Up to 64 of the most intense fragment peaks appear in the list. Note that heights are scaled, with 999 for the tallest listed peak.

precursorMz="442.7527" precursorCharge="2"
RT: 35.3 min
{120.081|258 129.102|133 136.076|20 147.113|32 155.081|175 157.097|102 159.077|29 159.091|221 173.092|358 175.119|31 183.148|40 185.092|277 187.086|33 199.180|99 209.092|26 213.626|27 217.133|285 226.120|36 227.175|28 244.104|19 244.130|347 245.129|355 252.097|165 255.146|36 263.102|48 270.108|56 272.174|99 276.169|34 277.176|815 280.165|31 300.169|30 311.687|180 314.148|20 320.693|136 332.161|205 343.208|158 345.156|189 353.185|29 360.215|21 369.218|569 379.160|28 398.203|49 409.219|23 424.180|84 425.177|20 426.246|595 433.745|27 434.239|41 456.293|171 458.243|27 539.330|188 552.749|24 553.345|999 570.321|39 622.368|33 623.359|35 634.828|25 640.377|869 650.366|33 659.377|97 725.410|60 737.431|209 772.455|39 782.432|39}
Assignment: FPSPLAPR
ID confidence: high, 99%
Elemental formula: C42H65N11O10
Monoisotopic mass: 883.4916 Da
Mass error: -0.8 ppm
Cleavages seen: 7 of 7
Order not fixed by the main ion series: none
Fragment matches:
mz,ion
120.081,Imm-F
157.097,internal PS-CO
175.119,y1
185.092,internal PS
217.133,a2
245.129,b2
255.146,y2-NH3
272.174,y2
277.176,y5^2
311.687,y6-H2O^2
314.148,b3-H2O
320.693,y6^2
332.161,b3
343.208,y3
360.215,y7-H2O^2
369.218,y7^2
433.745,p-H2O^2
434.239,p-NH3^2
456.293,y4
553.345,y5
622.368,y6-H2O
640.377,y6
737.431,y7

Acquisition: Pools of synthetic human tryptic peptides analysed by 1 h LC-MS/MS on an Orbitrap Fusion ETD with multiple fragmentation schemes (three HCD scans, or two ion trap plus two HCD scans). Conditions of this sample: run type: standard. Fragmentation method: HCD. Source: synthetic peptides.